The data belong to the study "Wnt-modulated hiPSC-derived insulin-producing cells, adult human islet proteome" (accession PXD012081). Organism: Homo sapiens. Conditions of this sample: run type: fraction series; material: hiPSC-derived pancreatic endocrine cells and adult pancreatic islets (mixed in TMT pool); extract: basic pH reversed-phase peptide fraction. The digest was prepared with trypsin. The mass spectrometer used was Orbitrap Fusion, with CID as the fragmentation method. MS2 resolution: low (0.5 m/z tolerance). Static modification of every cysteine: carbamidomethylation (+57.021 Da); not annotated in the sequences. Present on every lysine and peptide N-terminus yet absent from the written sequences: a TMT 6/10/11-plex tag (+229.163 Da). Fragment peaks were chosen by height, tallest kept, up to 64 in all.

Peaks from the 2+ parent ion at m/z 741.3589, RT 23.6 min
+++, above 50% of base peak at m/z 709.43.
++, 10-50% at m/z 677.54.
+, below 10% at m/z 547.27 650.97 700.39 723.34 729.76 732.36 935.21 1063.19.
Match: VGLM(ox)CEGAPM(ox)R
Confidence: tentative, 60%
Runners-up: another sequence or form (tentative, 40%)
Precursor neutral mass: 1480.703 Da
Fragment annotation: 935.21 b6+, 732.36 parent-H2O++